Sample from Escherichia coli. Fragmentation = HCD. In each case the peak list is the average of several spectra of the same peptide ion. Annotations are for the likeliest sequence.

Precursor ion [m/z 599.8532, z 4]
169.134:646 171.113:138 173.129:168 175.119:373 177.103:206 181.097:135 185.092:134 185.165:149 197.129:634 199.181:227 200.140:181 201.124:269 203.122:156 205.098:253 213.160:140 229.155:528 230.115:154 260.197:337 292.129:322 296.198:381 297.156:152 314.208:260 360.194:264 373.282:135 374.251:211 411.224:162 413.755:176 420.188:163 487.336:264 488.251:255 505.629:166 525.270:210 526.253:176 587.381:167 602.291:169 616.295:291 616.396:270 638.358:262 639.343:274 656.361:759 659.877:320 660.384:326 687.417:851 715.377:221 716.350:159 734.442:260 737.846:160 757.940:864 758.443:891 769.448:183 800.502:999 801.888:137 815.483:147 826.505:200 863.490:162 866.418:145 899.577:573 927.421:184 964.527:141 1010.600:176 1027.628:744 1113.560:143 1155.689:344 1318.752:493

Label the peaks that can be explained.
- 800.502: y7
- 758.443: y13++ isotope
- 757.940: y13++
- 687.417: y6
- 656.361: b6
- 1027.628: y9
- 169.134: internal-PV-CO
- 197.129: internal-PV
- 899.577: y8
- 1318.752: y11
- 296.198: b3-H2O
- 175.119: y1
- 1155.689: y10
- 660.384: y11++ isotope
- 292.129: internal-YQ
- 659.877: y11++
- 639.343: b6-NH3
- 201.124: b2
- 360.194: internal-PVY
- 487.336: y4
- 638.358: b6-H2O
- 314.208: b3
- 488.251: internal-PVYQ
- 715.377: internal-PVYQQV
- 374.251: y3
- 769.448: b7
- 200.140: internal-AK
- 1010.600: y9-NH3
- 173.129: a2
- 505.629: y13+++
- 420.188: internal-YQQ
- 185.165: internal-VL-CO
- 213.160: internal-VL

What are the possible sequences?
LSLLNDILPVYQQVLAELAKR (99%)

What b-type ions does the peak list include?
b2, b3, b6 and b7.

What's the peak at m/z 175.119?
For m/z 175.119, the assignment is y1: the last residue (R), charge 1+.

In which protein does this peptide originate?
5-methyltetrahydropteroyltriglutamate--homocysteine methyltransferase (metE, P25665), residues 181 to 201.